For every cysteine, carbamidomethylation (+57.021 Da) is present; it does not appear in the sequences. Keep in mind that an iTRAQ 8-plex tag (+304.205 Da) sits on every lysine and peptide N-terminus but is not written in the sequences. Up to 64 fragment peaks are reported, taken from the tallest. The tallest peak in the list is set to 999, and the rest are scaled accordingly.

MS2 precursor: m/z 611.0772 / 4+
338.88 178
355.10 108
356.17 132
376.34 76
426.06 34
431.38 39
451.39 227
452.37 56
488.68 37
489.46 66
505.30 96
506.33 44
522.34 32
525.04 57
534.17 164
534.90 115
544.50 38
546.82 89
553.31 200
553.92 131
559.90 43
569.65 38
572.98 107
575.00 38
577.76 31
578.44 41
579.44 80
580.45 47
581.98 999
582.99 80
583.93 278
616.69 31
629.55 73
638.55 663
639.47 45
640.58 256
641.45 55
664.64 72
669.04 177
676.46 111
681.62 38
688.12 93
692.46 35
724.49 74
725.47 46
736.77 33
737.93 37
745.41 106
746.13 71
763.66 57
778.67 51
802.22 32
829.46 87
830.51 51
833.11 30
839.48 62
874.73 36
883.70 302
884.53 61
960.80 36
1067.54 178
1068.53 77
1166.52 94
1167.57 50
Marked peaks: 451.39 -> y1, 522.34 -> y2, 579.44 -> y3, 676.46 -> y4, 338.88 -> y4++, 553.31 -> y8++, 581.98 -> y9++, 638.55 -> y10++, 688.12 -> y11++, 745.41 -> y12++, 802.22 -> y13++, 376.34 -> b1, 578.44 -> b3, 839.48 -> b5, 1067.54 -> b7, 1166.52 -> b8, 583.93 -> b8++, 640.58 -> b9++, 669.04 -> b10++, 833.11 -> b13++, 883.70 -> b14++, 505.30 -> y2-NH3, 572.98 -> y9-H2O++, 452.37 -> y1 iso1, 1068.53 -> b7 iso1, 1167.57 -> b8 iso1
Best candidate: ASDTCLDVIGGRDTPGAK
How sure: 0.99
Modifications: only the fixed ones
Chemical formula: C88[13C]14H173N29[15N]2O35S
Mass error: -1.8 ppm
Matched intensity: 66%
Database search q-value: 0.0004
Observed mass: 2440.280 Da

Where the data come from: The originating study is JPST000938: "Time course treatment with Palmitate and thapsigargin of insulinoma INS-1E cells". Taxonomy: Rattus rattus. The digest was prepared with trypsin. The spectra come from LTQ Orbitrap Velos, and fragmentation was by CID. Fragment m/z values are accurate only to about 0.5.